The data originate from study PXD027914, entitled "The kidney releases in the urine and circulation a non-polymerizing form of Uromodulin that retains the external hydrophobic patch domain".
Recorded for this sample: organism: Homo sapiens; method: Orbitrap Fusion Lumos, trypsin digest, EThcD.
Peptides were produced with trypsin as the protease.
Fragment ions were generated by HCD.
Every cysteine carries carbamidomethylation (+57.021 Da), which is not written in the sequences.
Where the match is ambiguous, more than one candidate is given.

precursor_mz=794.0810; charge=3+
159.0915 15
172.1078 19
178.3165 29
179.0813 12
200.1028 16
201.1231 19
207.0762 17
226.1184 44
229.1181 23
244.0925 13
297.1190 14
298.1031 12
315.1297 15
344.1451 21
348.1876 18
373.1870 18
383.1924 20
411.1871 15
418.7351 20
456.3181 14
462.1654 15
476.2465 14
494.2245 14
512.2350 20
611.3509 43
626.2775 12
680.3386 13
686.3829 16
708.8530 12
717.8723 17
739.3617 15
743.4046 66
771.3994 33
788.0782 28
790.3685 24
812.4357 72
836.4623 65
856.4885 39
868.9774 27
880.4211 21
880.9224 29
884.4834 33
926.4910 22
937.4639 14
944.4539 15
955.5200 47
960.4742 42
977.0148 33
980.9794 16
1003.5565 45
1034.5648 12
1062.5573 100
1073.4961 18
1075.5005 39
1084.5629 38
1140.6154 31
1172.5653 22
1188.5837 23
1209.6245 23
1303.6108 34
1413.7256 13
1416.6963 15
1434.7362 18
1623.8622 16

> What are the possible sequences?
QADLTDLPLSWHFIGPIQSNK (near certain)

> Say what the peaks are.
812.44 → y14++
743.40 → y7
1003.56 → y9
856.49 → y8
977.01 → y17++
1140.62 → y10
788.08 → precursor-H2O+++
868.98 → y15++
926.49 → y16++
512.24 → b5-NH3
172.11 → a2
348.19 → y3
200.10 → b2
686.38 → y6
1623.86 → y14
159.09 → Imm-W
739.36 → b7-H2O
315.13 → b3
411.19 → b4-NH3
297.12 → b3-H2O
476.25 → y4
1413.73 → y12
680.34 → b12-H2O++
626.28 → b6-H2O
298.10 → b3-NH3
Probably mixed in: GVITREDLAEQSIDDLLDIDGIDEDRAGK/4 at m/z 793.65, with b7 771.40, y7 790.37, b8 884.48, b9 955.52, y9 960.47, y10 1075.50, b10 1084.56, y11 1188.58, y12 1303.61, y13 1416.70